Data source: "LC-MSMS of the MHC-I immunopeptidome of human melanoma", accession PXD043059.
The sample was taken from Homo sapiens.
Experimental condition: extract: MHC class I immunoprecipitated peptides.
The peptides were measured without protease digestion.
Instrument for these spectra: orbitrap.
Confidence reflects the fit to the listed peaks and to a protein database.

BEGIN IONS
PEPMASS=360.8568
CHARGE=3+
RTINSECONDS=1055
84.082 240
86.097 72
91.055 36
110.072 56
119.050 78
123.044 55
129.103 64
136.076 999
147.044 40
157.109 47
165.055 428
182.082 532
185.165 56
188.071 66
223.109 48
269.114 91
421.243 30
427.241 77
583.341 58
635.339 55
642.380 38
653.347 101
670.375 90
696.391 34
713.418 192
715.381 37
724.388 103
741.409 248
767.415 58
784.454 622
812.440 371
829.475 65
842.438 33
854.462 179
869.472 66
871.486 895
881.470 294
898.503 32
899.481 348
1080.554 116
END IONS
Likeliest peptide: RQAARSAASY
Certainty: very high
Theoretical neutral mass: 1079.5472 Da
Precursor error: +1.3 ppm
Intensity explained: 59%
Bond coverage: 6 of 9
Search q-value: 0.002
Taxon: Homo sapiens
Neutral mass: 1079.549 Da
Residues whose order the peaks leave open: R1-A4
Fragment matches:
136.076,immonium Y
182.082,y1
269.114,y2
427.241,b4
583.341,b5
642.380,a6
653.347,b6-NH3
670.375,b6
713.418,a7
724.388,b7-NH3
741.409,b7
871.486,a9
881.470,b9-H2O
899.481,b9
1080.554,prec